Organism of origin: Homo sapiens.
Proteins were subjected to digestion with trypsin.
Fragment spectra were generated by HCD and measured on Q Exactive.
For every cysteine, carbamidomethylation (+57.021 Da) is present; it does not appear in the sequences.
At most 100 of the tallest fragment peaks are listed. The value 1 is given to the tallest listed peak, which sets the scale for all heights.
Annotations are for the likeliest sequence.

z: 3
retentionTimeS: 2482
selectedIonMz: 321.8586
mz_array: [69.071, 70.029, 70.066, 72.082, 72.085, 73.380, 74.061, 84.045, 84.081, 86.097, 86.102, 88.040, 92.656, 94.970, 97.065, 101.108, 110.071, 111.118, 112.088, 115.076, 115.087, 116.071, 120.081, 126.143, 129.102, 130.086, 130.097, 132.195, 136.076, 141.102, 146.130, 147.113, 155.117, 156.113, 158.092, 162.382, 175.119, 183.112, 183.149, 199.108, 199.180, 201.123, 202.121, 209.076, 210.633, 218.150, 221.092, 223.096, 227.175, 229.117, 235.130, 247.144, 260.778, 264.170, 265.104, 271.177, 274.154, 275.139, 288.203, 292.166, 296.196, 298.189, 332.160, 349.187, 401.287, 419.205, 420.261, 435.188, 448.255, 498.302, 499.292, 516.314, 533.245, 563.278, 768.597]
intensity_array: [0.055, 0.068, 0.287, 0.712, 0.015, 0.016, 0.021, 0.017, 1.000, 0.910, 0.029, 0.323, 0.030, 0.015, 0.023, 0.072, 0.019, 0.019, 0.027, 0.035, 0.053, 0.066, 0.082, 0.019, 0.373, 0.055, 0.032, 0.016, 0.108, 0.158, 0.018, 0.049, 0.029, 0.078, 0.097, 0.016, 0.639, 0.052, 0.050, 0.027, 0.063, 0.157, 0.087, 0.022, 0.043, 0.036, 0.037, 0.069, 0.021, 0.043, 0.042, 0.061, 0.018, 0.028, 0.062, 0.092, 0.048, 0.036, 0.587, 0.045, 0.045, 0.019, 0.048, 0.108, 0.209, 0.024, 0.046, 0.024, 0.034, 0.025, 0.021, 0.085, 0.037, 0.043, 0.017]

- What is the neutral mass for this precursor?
  Neutral mass = 3 × (m/z − 1.00728) = 962.554 Da.

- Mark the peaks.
  175.119 y_1+ +R, 288.203 y_2+ +I, 401.287 y_3+ +L, 516.314 y_4+ +D, 292.166 b_2+ +KY, 349.187 b_3+ +G, 448.255 b_4+ +V, 563.278 b_5+ +D, 158.092 y_1-NH3+, 271.177 y_2-NH3+, 498.302 y_4-H2O+, 499.292 y_4-NH3+, 274.154 b_2-H2O+, 275.139 b_2-NH3+, 332.160 b_3-NH3+, 101.108 a_1+, 264.170 a_2+, 420.261 a_4+, 199.180 int. LI-CO, 201.123 int. DL-CO, 221.092 int. YG, 227.175 int. LI, 229.117 int. DL, 435.188 int. YGVD, 72.082 imm. V, 84.081 imm. K-NH3, 86.097 imm. L/I, 88.040 imm. D, 112.088 imm. R-NH3, 136.076 imm. Y

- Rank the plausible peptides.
  KYGVDLIR (secure, 99%)

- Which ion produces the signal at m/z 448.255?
  That peak, m/z 448.255, is b_4+: the first 4 residues (KYGV), charge 1+.

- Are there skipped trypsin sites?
  Yes: after K1 (1 in all).